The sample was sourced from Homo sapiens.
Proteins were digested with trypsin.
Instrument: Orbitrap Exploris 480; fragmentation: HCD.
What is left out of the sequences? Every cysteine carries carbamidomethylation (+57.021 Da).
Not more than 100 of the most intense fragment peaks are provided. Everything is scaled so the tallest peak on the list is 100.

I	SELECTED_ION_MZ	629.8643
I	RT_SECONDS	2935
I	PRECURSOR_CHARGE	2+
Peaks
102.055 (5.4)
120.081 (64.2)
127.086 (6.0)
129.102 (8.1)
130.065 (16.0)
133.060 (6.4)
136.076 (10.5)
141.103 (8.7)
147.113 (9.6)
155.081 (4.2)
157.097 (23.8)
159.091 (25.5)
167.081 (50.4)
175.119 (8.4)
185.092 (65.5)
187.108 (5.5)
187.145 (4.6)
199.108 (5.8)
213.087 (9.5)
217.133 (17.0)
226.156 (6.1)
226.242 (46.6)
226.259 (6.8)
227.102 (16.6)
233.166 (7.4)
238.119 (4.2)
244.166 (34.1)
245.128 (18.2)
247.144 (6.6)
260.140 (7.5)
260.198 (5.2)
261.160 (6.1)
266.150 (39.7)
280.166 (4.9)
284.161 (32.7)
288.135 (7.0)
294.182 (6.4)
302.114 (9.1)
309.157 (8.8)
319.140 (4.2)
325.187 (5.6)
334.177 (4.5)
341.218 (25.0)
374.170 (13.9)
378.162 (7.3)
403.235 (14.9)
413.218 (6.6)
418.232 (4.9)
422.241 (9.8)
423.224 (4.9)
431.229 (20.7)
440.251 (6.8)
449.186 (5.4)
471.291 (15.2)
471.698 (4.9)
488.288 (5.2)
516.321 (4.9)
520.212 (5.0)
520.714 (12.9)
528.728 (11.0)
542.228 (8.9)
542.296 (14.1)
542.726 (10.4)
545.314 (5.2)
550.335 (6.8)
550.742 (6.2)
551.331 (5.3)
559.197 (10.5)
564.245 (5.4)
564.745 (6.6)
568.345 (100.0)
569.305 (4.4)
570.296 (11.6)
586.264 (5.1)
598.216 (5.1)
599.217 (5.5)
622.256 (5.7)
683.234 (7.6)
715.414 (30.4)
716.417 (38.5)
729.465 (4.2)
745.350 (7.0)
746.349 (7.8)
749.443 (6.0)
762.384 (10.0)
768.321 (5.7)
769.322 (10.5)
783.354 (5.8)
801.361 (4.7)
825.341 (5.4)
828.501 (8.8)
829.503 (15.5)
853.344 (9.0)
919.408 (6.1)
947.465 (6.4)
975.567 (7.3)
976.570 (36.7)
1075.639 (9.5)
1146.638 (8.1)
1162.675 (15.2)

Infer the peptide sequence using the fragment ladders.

The precursor ion (m/z 629.8643, charge 2+) has a neutral mass of 1257.714 Da.

The y series goes from the C-terminus, and its starting value is water plus a proton (19.018):
y1 147.113: +128.095 = K
y2 260.198: +113.085 = L/I
y4 471.291: +211.093 = a gap, perhaps N + P
y5 568.345: +97.054 = P
y6 715.414: +147.069 = F
y7 828.501: +113.087 = L/I
y8 975.567: +147.066 = F
Beyond the last y ion, up to the whole peptide (MH+): 283.15 = an unresolved gap

From a start of one proton (1.007), the b ions read from the N-terminal end:
b2 185.092: +184.085 = a gap, perhaps P + S
b3 284.161: +99.069 = V
b4 431.229: +147.068 = F

These singly charged ions give only part of the sequence: [184.085]VFLFP[211.093]LK. Mass does not tell L from I, so L stands for either.

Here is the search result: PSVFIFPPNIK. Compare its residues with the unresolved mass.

184.085: PS, 184.085 by calculation
211.093: PN, 211.096 by calculation
Peptide mass: 1257.712 Da (calculated).

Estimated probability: 0.99
Annotation:
m/z 147.113: y1+
m/z 260.198: y2+
m/z 471.291: y4+
m/z 568.345: y5+
m/z 715.414: y6+
m/z 828.501: y7+
m/z 975.567: y8+
m/z 488.288: y8++
m/z 185.092: b2+
m/z 284.161: b3+
m/z 431.229: b4+
m/z 129.102: y1-H2O+
m/z 167.081: b2-H2O+
m/z 266.150: b3-H2O+
m/z 413.218: b4-H2O+
m/z 157.097: a2+
m/z 403.235: a4+
m/z 309.157: int(PPN)
m/z 325.187: int(PNI)
m/z 334.177: int(SVF)
m/z 422.241: int(PPNI)
m/z 120.081: imm. F